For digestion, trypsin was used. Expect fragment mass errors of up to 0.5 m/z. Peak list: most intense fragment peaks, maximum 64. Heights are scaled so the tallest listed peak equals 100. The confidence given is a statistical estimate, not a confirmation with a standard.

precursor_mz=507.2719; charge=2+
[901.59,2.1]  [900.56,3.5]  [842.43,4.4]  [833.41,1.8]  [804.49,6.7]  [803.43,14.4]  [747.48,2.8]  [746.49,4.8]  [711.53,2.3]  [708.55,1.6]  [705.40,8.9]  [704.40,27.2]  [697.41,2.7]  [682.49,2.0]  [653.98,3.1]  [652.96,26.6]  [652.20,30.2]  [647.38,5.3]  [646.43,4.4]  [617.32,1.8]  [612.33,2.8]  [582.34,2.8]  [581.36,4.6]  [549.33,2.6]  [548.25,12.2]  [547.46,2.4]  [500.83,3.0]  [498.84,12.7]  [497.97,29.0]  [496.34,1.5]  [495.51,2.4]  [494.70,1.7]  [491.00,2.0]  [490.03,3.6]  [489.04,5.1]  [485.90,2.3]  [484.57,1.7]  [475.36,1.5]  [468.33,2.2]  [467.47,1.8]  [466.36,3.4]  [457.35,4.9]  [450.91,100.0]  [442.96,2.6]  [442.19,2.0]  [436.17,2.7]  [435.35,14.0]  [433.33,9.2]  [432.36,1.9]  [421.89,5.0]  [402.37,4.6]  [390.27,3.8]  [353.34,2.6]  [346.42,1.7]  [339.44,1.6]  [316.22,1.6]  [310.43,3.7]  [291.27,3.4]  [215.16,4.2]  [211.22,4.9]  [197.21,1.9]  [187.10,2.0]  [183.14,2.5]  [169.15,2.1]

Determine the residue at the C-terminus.
The residue is arginine (R).

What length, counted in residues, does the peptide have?
Peptide length = 10 residues.

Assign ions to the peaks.
183.14 a2, 211.22 b2, 402.37 y8^2+, 433.33 y4, 450.91 y9^2+, 466.36 b5, 548.25 y5, 549.33 y5 isotope, 581.36 b6, 647.38 y6, 697.41 a8, 704.40 y7, 705.40 y7 isotope, 803.43 y8, 804.49 y8 isotope, 900.56 y9, 901.59 y9 isotope

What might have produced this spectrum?
1. IPVGVDSGNR (0.99)

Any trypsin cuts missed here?
No, none.

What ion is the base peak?
m/z 450.91: y9^2+, the last 9 residues (PVGVDSGNR), charge 2+.

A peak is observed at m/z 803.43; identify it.
That's y8 at m/z 803.43, in other words the last 8 residues (VGVDSGNR), charge 1+.